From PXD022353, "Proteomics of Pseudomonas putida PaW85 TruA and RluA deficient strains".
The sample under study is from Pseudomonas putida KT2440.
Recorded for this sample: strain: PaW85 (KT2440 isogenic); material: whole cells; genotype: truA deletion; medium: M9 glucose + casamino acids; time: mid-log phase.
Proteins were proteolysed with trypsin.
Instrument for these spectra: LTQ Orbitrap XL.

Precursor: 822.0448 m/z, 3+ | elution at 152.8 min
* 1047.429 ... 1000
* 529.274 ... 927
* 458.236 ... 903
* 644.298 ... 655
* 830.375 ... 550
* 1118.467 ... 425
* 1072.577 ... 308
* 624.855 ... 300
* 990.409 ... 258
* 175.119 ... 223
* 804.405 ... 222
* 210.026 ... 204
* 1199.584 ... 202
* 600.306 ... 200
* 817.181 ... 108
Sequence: LKAAQDTLNEDFAGC[+57.0215]WDAPGER (90%)
Chemical formula: C105H158N30O37S | Calculated monoisotopic mass: 2463.1125 Da | Mass error: +0.0 ppm | Explained intensity: 82% | Bonds covered: 9 of 21 | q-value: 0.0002 | Protein: Co-chaperone protein HscB homolog (hscB, Q88PK5) | Location: 123-144 | Taxon: Pseudomonas putida | Observed mass: 2463.113 Da | Residues whose order the peaks leave open: L1-D11, P19-E21
Assignments: 175.119 y1 | 458.236 y4 | 529.274 y5 | 600.306 b11^2 | 644.298 y6 | 830.375 y7 | 990.409 y8 | 1047.429 y9 | 1118.467 y10 | 1199.584 b11